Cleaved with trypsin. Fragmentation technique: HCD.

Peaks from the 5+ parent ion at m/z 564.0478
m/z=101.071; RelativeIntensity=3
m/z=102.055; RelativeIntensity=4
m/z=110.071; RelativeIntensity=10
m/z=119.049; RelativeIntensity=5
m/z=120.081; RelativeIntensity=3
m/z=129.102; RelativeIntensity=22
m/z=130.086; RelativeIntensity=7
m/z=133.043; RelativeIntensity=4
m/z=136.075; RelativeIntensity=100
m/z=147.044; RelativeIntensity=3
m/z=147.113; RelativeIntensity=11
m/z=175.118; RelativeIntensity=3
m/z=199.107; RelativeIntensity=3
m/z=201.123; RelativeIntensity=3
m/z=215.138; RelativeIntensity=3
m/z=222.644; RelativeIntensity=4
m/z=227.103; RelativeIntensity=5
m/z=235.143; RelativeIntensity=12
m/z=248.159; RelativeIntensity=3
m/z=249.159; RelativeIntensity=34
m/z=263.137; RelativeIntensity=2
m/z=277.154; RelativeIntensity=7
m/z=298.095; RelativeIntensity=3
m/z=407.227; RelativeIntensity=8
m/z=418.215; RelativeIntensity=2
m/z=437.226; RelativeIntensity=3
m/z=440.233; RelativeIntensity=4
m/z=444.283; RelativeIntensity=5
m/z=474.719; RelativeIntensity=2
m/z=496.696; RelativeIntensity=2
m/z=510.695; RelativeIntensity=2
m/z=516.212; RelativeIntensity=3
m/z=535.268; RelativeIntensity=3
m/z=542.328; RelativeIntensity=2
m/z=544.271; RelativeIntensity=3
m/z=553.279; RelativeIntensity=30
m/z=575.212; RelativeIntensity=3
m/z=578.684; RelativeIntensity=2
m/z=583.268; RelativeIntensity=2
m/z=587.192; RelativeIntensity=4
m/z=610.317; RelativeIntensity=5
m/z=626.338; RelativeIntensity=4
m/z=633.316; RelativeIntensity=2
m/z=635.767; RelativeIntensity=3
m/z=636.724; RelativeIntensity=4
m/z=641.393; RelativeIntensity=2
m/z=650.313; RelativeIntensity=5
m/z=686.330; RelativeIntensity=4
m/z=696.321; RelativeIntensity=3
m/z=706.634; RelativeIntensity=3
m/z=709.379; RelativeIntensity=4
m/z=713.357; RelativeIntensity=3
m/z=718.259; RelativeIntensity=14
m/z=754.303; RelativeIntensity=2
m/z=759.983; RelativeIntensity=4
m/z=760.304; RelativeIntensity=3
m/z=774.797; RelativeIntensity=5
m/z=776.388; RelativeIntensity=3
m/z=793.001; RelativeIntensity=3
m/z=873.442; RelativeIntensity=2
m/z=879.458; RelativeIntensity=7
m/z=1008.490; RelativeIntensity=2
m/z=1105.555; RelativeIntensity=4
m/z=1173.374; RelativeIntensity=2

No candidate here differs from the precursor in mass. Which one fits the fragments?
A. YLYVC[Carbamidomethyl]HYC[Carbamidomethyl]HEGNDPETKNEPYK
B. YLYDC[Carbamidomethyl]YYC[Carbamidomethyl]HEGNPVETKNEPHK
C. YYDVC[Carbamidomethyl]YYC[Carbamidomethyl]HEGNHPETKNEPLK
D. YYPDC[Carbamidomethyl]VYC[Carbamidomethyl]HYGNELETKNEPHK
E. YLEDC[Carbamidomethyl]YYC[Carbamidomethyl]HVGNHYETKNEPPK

A

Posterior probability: 99%
Assigned peaks: 102.055 (Imm-E), 110.071 (Imm-H), 129.102 (y(1)-H2O), 130.086 (y(1)-NH3), 133.043 (Imm-C(cam)), 136.075 (Imm-Y), 147.113 (y(1)), 199.107 (internal-PE-CO), 227.103 (internal-PE), 235.143 (internal-YV-CO), 249.159 (a(2)), 263.137 (internal-YV), 277.154 (b(2)), 298.095 (internal-C[Carbamidomethyl]H), 407.227 (y(3)), 440.233 (y(7)(2+)), 544.271 (y(9)-H2O(2+)), 553.279 (y(9)(2+)), 650.313 (y(5)), 696.321 (y(12)(2+)), 706.634 (y(17)(3+)), 759.983 (y(18)(3+)), 793.001 (y(19)(3+)), 879.458 (y(7)), 1008.490 (y(8)), 1105.555 (y(9))